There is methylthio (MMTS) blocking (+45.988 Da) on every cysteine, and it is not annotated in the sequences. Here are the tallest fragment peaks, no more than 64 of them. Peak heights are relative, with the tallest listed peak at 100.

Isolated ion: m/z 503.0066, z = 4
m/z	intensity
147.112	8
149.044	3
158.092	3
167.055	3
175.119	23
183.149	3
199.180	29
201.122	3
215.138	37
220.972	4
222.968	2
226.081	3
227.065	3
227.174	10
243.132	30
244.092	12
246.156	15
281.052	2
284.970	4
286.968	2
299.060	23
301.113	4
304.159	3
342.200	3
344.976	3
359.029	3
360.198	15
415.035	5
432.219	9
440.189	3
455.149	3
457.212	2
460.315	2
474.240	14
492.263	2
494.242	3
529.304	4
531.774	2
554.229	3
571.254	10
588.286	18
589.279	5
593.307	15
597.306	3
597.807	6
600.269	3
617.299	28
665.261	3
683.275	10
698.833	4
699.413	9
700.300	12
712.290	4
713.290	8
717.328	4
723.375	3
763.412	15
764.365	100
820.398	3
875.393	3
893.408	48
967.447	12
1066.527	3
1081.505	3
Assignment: ILDEKHNTLEVENNNAR [very high]
Mods: none
Monoisotopic mass: 2007.9974 Da
Explained intensity: 25%
Bond coverage: 9 of 16
Protein match: Alpha-factor-transporting ATPase (STE6, P12866)
Neutral mass: 2007.997 Da
Annotated peaks: y1-NH3 (158.092) | y1 (175.119) | a2 (199.180) | b2 (227.174) | y2 (246.156) | b3 (342.200) | y3 (360.198) | y4-NH3 (457.212) | y4 (474.240) | y5-NH3 (571.254) | y5 (588.286) | b10++ (597.306) | y6-NH3 (700.300) | y6 (717.328)

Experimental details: The sample derives from Saccharomyces cerevisiae. Yeast grown in YPD to mid-log phase and lysed by cryogrinding with NEM. Lysate was native or urea-denatured, then pulled down with OtUBD or control resin and eluted with glycine pH 2.5. Proteins were MMTS-alkylated, trypsin-digested and analysed by LC-MS/MS on a Q Exactive. Sample conditions: material: whole cell lysate, affinity pulldown eluate; medium: YPD; time: mid-exponential phase. Protease: trypsin. Instrument: Q Exactive.